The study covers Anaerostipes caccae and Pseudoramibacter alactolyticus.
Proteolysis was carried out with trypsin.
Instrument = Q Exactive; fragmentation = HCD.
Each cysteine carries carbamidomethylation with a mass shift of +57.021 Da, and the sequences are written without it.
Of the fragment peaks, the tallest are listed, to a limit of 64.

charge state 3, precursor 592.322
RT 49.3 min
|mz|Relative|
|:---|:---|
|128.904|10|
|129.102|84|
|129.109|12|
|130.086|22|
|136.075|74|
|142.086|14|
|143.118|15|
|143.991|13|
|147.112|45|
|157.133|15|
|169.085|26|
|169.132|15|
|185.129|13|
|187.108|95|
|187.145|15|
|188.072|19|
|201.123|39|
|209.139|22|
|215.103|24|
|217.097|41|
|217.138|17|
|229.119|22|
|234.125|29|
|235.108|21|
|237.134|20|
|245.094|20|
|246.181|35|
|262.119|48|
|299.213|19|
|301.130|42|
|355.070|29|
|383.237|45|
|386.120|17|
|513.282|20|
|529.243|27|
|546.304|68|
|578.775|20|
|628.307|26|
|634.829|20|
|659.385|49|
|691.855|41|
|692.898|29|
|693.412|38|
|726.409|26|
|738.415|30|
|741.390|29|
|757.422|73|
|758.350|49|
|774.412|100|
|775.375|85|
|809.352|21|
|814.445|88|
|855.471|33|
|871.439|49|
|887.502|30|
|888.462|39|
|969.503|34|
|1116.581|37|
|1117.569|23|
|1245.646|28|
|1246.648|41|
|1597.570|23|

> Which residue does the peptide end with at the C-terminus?
Lysine [K].

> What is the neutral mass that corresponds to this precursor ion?
By the relation M = (m/z − 1.00728) × 3, M is 1773.944 Da.

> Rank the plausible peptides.
FNEIRDILDIYHVK
Confidence: 0.99
Not ruled out: n/a

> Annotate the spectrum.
[(129.102, "y(1)-H2O+"), (130.086, "y(1)-NH3+"), (136.075, "imm Y"), (147.112, "y(1)+"), (201.123, "int. DI-CO"), (209.139, "int. HV-CO"), (229.119, "int. DI"), (234.125, "a(2)+"), (237.134, "int. HV"), (245.094, "b(2)-NH3+"), (246.181, "y(2)+"), (262.119, "b(2)+"), (301.130, "int. YH"), (383.237, "y(3)+"), (513.282, "int. NEIR"), (529.243, "int. DIYH"), (546.304, "y(4)+"), (659.385, "y(5)+"), (692.898, "y(11)++"), (757.422, "y(12)++"), (758.350, "b(6)-NH3+"), (774.412, "y(6)+"), (775.375, "b(6)+"), (814.445, "y(13)++"), (871.439, "b(7)-NH3+"), (887.502, "y(7)+"), (888.462, "b(7)+"), (1116.581, "b(9)+")]

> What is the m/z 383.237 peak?
The identity of the m/z 383.237 peak is y(3)+: the last 3 residues (HVK), charge 1+.

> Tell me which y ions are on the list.
y1, y2, y3, y4, y5, y6, y7, y11, y12 and y13.

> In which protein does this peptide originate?
Uncharacterized protein (ANACAC_01692, B0MDP9, Anaerostipes caccae), residues 17 to 30.

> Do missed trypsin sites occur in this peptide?
1, located after R5.